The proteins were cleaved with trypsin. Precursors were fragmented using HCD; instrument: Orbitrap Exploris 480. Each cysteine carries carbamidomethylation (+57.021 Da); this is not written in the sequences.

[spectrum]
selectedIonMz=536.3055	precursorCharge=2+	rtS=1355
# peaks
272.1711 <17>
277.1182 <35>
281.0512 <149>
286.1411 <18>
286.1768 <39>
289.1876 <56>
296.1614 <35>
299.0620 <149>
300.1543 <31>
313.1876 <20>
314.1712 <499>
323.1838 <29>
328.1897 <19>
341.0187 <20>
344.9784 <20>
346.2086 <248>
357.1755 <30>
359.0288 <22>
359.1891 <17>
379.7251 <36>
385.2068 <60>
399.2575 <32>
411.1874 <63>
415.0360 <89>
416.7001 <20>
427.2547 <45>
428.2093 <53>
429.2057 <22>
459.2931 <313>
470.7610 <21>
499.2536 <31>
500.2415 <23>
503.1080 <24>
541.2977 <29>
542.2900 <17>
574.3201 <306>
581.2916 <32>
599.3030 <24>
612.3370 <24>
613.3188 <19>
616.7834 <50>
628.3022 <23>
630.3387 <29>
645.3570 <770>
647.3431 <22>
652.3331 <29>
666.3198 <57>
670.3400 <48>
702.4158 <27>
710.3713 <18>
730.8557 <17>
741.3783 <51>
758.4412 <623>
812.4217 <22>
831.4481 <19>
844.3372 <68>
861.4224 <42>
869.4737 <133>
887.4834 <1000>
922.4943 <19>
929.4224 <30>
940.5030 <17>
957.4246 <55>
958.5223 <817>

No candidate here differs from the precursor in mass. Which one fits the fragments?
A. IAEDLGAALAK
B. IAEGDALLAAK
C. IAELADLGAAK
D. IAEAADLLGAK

It is C, IAELADLGAAK.

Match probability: 0.99
Ions assigned: 289.1876 y3, 346.2086 y4, 459.2931 y5, 574.3201 y6, 645.3570 y7, 323.1838 y7++, 758.4412 y8, 379.7251 y8++, 887.4834 y9, 958.5223 y10, 314.1712 b3, 427.2547 b4, 613.3188 b6, 869.4737 y9-H2O, 940.5030 y10-H2O, 470.7610 y10-H2O++, 296.1614 b3-H2O, 286.1768 a3, 399.2575 a4, 286.1411 int DLG, 300.1543 int LAD, 313.1876 int LGAA, 357.1755 int ADLG, 385.2068 int AELA